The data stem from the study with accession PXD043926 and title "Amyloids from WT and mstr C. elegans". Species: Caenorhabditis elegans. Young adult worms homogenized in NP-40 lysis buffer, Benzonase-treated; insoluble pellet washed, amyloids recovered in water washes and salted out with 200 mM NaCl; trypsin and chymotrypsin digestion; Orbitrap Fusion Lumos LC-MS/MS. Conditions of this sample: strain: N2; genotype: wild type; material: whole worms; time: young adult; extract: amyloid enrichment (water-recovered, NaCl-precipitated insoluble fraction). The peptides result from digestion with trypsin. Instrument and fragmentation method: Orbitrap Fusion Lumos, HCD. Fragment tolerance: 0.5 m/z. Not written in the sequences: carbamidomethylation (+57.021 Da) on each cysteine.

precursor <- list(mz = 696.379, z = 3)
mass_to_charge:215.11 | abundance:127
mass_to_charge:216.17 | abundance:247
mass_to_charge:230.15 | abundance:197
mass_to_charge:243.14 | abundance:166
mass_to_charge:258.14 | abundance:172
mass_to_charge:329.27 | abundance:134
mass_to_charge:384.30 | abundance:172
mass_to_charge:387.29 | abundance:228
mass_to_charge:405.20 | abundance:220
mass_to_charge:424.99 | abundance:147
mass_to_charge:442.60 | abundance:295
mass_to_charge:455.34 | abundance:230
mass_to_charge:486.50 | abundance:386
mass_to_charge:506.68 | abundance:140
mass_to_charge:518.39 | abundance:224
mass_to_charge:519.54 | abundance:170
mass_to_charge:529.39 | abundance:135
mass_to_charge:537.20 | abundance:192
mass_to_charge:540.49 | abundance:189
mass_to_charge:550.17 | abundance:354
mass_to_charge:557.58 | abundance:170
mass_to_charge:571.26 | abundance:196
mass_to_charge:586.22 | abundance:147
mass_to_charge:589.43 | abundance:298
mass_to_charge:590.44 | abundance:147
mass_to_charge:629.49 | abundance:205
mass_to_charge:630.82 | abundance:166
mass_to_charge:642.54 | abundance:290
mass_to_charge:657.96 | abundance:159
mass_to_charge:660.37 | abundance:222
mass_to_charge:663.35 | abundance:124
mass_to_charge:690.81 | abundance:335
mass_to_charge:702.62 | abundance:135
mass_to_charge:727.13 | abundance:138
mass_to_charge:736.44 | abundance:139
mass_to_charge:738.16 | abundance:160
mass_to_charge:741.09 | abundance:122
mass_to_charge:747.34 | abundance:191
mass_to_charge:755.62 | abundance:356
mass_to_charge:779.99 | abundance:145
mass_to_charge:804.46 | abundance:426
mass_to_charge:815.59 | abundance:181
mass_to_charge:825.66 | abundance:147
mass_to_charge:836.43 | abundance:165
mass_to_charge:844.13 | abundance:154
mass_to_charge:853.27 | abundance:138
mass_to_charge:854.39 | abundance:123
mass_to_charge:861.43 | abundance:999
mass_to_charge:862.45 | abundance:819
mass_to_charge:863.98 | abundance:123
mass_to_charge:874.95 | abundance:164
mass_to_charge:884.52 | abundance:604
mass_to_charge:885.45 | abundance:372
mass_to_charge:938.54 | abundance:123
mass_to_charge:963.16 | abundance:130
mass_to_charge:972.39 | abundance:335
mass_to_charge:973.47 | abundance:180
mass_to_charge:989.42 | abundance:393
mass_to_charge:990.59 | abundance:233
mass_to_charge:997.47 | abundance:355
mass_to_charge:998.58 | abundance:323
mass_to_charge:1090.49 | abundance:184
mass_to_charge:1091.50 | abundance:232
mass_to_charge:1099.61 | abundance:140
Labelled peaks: 405.20 -> y3 +EEK | 518.39 -> y4 +I | 589.43 -> y5 +A | 660.37 -> y6 +A | 747.34 -> y7 +S | 804.46 -> y8 +G | 861.43 -> y9 +G | 989.42 -> y10 +Q | 1090.49 -> y11 +T | 216.17 -> b2 +SK | 329.27 -> b3 +L | 755.62 -> b7 | 884.52 -> b8 +E | 997.47 -> b9 +L | 550.17 -> b10^2+ +T | 258.14 -> y2-H2O | 387.29 -> y3-H2O | 741.09 -> b15-H2O^2+ | 571.26 -> b5 or y5-H2O | 642.54 -> b12^2+ or b6 | 690.81 -> p-H2O^3+ | 590.44 -> y5 isotope | 885.45 -> b8 isotope | 990.59 -> y10 isotope
Match: SKLLEALELTQGGSAAIEEK (99%)
PTMs: none
Monoisotopic mass: 2086.1158 Da
Matched intensity: 49%
Cleavages seen: 13 of 19
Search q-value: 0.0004
Measured neutral mass: 2086.115 Da
Order not fixed by the main ion series: S1-K2, L4-L7, E18-K20